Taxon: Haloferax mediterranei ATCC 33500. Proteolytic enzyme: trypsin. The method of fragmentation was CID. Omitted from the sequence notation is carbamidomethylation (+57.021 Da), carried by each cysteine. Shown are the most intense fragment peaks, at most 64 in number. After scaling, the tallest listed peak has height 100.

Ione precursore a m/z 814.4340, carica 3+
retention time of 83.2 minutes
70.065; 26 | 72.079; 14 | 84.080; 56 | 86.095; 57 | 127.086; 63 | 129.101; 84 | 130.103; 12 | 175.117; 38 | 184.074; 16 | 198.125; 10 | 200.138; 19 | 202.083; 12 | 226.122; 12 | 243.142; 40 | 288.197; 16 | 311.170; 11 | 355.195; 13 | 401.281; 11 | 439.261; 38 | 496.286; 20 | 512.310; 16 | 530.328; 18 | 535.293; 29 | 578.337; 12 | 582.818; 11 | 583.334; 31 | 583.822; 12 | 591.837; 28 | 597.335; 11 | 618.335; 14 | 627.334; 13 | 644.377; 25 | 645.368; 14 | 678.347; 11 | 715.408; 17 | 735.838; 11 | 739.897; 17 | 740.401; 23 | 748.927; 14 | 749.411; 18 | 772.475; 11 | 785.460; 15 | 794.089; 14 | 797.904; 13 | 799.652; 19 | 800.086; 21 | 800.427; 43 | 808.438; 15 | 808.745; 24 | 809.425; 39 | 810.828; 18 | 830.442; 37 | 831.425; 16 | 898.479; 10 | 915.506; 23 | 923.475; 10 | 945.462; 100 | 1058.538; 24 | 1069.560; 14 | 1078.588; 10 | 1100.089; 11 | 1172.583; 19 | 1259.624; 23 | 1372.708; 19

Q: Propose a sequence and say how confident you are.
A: KNPVGTGPFK[+43.0058]LSNLDDANEIIR
Probability: 90%
Alternatives: n/a

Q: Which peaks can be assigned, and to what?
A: 945.462: y8 | 86.095: imm(L/I) | 84.080: imm(K-NH3) | 243.142: b2 | 175.117: y1 | 439.261: b4 | 830.442: y7 | 535.293: b10^2 | 591.837: b11^2 | 70.065: imm(P) | 644.377: y5 | 808.745: precursor-NH3^3 | 1058.538: y9 | 1259.624: y11 | 740.401: b14-NH3^2 | 496.286: b5 | 1172.583: y10 | 1372.708: y12 | 530.328: y4 | 739.897: b14-H2O^2 | 715.408: y6 | 512.310: y4-H2O | 808.438: precursor-H2O^3 | 72.079: imm(V) | 748.927: b14^2 | 1069.560: b10 | 627.334: y5-NH3 | 797.904: b15-NH3^2 | 355.195: internal PVGT | 202.083: internal SN | 226.122: b2-NH3 | 401.281: y3 | 678.347: y12-NH3^2 | 1100.089: y20^2 | 311.170: internal NPV | 597.335: b6 | 898.479: b9

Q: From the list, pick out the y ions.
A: y1, y3, y4, y5, y6, y7, y8, y9, y10, y11, y12 and y20.

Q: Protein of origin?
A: ABC transporter substrate-binding protein (oppA, I3R270), residues 223 to 244.

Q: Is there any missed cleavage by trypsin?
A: Missed sites: 1, after K1.